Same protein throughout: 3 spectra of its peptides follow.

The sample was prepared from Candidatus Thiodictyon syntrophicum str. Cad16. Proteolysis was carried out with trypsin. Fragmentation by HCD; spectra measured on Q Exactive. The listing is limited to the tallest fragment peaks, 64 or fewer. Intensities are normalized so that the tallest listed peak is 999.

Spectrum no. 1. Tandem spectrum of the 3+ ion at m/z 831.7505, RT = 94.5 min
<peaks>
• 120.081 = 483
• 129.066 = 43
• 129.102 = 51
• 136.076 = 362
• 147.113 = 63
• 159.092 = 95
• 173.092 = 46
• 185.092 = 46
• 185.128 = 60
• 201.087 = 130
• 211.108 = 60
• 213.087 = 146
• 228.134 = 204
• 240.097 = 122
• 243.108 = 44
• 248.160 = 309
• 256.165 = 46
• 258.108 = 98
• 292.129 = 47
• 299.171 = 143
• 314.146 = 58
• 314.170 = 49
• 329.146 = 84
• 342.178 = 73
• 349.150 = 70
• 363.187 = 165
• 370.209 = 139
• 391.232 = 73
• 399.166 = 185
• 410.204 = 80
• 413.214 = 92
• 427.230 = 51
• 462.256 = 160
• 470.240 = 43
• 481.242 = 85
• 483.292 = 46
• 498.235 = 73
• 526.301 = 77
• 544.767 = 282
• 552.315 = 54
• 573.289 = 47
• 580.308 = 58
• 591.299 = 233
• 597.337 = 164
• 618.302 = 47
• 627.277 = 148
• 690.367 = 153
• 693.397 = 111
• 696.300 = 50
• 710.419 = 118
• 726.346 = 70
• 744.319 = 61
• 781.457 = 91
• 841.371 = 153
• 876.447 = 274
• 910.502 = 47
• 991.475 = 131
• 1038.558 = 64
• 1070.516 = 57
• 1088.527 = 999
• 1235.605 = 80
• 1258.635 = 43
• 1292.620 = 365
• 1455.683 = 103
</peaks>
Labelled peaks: [(120.081, "Imm-F"), (129.102, "y_1-H2O"), (136.076, "Imm-Y"), (147.113, "y_1"), (159.092, "Imm-W"), (173.092, "y_3-H2O²⁺"), (185.092, "int PD-CO"), (185.128, "int AL"), (201.087, "int AE"), (211.108, "b_2-NH3"), (213.087, "int PD"), (228.134, "b_2"), (240.097, "int EQ-H2O"), (243.108, "int QN"), (248.160, "y_2"), (256.165, "int ALA"), (258.108, "int EQ"), (292.129, "int QY"), (299.171, "int NAL"), (314.146, "int QNA"), (314.170, "int LAE"), (329.146, "int AEQ"), (342.178, "b_3"), (349.150, "int QYG"), (363.187, "y_3"), (370.209, "int NALA"), (399.166, "int PDW"), (413.214, "b_4"), (427.230, "int QNAL"), (462.256, "y_4"), (498.235, "int PDWV"), (526.301, "b_5"), (544.767, "y_9²⁺"), (573.289, "y_5-H2O"), (580.308, "b_6-NH3"), (591.299, "y_5"), (597.337, "b_6"), (618.302, "y_10²⁺"), (627.277, "int PDWVE"), (690.367, "y_6"), (693.397, "b_7-NH3"), (710.419, "b_7"), (726.346, "int PDWVEV"), (781.457, "b_8"), (876.447, "y_7"), (910.502, "b_9"), (991.475, "y_8"), (1038.558, "b_10"), (1070.516, "y_9-H2O"), (1088.527, "y_9"), (1235.605, "y_10"), (1258.635, "b_12"), (1292.620, "y_11"), (1455.683, "y_12")]
Candidate: VQNALALAEQYGFPDWVEVDTK
Confidence: 0.99

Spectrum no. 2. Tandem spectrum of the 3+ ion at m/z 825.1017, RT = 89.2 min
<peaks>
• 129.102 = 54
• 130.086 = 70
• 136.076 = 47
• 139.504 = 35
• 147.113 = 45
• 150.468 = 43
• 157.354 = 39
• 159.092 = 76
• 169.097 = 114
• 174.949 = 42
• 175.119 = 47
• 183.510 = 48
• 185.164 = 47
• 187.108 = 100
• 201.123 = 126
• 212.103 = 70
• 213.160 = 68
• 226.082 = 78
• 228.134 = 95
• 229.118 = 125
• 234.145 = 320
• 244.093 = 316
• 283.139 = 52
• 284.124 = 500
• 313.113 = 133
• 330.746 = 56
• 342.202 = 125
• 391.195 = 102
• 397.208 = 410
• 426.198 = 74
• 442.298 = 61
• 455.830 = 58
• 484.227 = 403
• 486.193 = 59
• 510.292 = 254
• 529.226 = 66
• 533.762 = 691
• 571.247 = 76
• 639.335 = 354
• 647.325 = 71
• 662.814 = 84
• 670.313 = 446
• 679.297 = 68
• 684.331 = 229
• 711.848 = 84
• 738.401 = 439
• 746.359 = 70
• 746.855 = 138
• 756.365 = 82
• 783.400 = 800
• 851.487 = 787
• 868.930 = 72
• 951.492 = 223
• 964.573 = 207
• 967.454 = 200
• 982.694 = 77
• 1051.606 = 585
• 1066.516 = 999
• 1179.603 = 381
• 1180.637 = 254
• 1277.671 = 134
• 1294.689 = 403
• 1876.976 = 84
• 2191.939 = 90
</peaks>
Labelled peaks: [(129.102, "y_1-H2O"), (130.086, "y_1-NH3"), (136.076, "Imm-Y"), (147.113, "y_1"), (169.097, "int PA"), (185.164, "int IV-CO"), (201.123, "int SL"), (213.160, "int IV"), (226.082, "int NE-H2O"), (228.134, "int IN"), (229.118, "int DL"), (234.145, "y_2"), (244.093, "int NE"), (284.124, "int PAD"), (342.202, "int IVE"), (397.208, "y_3"), (510.292, "y_4"), (533.762, "b_10²⁺"), (571.247, "int PDRSD"), (639.335, "y_5"), (647.325, "b_12²⁺"), (670.313, "b_6"), (684.331, "int PDRSDL"), (711.848, "b_13²⁺"), (738.401, "y_6"), (746.359, "b_14-H2O²⁺"), (746.855, "b_14-NH3²⁺"), (783.400, "b_7"), (851.487, "y_7"), (951.492, "b_9"), (964.573, "y_8"), (1051.606, "y_9"), (1066.516, "b_10"), (1179.603, "b_11"), (1180.637, "y_10"), (1277.671, "y_11-NH3"), (1294.689, "y_11")]
Candidate: VPDRSDLPADINESLIVELYSK
Confidence: 0.99

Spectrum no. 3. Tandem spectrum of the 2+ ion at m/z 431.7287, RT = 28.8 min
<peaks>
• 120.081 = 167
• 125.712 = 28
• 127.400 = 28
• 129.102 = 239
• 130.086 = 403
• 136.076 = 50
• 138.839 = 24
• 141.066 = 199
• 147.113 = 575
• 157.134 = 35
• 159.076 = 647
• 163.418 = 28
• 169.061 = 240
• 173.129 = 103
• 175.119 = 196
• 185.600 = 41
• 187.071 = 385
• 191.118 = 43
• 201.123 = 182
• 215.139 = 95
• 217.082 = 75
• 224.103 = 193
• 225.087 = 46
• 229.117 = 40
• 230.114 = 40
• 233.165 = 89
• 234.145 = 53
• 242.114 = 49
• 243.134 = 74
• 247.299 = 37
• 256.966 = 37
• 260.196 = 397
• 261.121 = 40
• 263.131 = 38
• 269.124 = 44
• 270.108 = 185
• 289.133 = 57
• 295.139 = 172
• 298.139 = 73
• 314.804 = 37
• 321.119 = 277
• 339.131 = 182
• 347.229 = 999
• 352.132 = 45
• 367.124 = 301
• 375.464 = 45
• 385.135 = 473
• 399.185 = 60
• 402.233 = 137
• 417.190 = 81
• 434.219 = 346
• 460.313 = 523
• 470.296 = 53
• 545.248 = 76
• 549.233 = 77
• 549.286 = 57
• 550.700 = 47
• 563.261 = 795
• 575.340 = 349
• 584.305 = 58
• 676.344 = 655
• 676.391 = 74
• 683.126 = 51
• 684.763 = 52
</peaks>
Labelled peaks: [(129.102, "y_1-H2O"), (130.086, "y_1-NH3"), (147.113, "y_1"), (159.076, "a_2"), (169.061, "b_2-H2O"), (173.129, "int LS-CO"), (187.071, "b_2"), (201.123, "int LS"), (217.082, "int TD"), (229.117, "int DL"), (260.196, "y_2"), (270.108, "b_3-H2O"), (347.229, "y_3"), (385.135, "b_4-H2O"), (460.313, "y_4"), (575.340, "y_5"), (676.391, "y_6")]
Candidate: EGTDLSLK
Confidence: 0.99

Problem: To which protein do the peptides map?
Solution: Small ribosomal subunit protein uS4 (rpsD, A0A2K8UDT6).

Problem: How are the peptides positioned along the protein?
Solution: EGTDLSLK (15-22), VQNALALAEQYGFPDWVEVDTK (155-176), VPDRSDLPADINESLIVELYSK (185-206).

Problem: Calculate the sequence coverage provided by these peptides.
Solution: The sequence coverage is 52 of 206 residues, equal to 25%.